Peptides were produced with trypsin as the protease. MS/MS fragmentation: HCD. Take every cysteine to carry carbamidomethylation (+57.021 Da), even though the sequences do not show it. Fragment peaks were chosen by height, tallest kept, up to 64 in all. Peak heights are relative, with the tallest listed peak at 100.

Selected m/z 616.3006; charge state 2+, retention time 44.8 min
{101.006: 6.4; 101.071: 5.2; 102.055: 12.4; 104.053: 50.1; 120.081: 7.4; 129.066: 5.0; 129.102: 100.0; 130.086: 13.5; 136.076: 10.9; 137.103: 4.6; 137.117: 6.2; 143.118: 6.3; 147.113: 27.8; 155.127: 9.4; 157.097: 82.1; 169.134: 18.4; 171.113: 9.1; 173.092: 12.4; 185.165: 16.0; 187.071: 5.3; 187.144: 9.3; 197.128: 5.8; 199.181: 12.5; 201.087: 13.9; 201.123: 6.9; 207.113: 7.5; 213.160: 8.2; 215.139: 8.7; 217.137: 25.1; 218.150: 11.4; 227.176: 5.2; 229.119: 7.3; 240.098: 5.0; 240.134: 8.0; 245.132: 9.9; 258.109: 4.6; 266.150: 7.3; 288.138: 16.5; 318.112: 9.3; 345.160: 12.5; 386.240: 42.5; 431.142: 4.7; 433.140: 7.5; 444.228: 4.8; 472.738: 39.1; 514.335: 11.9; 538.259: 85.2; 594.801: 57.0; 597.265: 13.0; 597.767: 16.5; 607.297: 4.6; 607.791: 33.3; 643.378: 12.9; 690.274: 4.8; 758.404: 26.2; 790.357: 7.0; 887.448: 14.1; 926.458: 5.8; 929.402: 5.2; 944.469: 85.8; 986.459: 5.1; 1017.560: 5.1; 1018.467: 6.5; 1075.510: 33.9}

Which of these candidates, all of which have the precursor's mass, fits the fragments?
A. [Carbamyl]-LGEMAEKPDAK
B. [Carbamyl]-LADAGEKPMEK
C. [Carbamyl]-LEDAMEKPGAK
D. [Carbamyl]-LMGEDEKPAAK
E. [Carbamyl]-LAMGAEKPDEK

Option D. Matched ions (b and y): 7 for A, 4 for B, 5 for C, 15 for D and 4 for E.

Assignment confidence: 99%
Peak labels: 129.102 a1; 944.469 y9; 538.259 y10(2+); 157.097 b1; 104.053 imm(M); 386.240 y4; 472.738 y9(2+); 1075.510 y10; 607.791 parent-NH3(2+); 147.113 y1; 758.404 y7; 288.138 b2; 887.448 y8; 130.086 y1-NH3; 643.378 y6; 345.160 b3; 102.055 imm(E); 514.335 y5; 218.150 y2; 318.112 internal-MGE; 240.134 internal-PAA; 433.140 internal-MGED; 201.123 y2-NH3; 926.458 y9-H2O; 187.071 internal-GE; 444.228 y8(2+); 431.142 internal-GEDE; 607.297 parent-H2O(2+)